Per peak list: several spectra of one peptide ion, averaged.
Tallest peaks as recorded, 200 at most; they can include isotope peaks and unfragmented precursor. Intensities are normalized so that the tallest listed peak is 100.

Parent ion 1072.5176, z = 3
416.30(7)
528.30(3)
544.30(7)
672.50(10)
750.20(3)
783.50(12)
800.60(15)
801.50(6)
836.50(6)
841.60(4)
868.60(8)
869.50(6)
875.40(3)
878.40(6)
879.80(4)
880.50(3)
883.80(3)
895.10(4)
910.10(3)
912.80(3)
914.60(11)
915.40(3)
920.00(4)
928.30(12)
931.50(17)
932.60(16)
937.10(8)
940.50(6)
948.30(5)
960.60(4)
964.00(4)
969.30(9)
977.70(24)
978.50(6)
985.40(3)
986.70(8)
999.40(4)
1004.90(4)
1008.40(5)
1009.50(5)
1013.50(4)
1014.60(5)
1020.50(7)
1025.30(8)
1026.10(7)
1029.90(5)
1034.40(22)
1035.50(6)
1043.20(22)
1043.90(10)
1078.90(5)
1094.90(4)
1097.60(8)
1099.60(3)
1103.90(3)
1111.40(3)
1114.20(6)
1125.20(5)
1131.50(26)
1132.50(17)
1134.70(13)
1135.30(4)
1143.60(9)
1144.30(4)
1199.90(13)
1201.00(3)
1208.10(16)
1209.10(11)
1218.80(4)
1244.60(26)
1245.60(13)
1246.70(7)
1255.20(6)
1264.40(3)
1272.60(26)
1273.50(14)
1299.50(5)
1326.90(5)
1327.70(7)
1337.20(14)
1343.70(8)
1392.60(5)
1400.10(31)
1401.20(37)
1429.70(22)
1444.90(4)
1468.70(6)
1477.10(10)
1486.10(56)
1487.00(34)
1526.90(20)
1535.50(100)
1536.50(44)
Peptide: VM[Oxidation]M[Oxidation]GDGHGPAEGSIEASLTVLAEMQQQGLVK
P(correct): 0.99
Could also be: none in contention
Share of listed intensity explained: 40% | Cleavages seen: 12 of 30 | Protein match: Pyridoxine 4-dehydrogenase (pdxI, P25906) | Protein positions: 127-157
Peak labels: 1535.50 [b30^2] | 1486.10 [b29^2] | 1272.60 [b25^2] | 1244.60 [y11] | 1131.50 [y10] | 977.70 [b20-H2O^2] | 1043.20 [b21^2] | 931.50 [y8] | 1132.50 [y10 M+1] | 800.60 [y7] | 1245.60 [y11 M+1] | 783.50 [y7-NH3] | 672.50 [y6 or y12^2] | 986.70 [b20^2] | 1343.70 [y12] | 937.10 [b19^2] | 416.30 [y4] | 544.30 [y5] | 801.50 [y7 M+1] | 1444.90 [y13] | 985.40 [b10]

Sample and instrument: In terms of species, the sample is from Escherichia coli. Fragmentation by CID. Expect fragment mass errors of up to 0.5 m/z.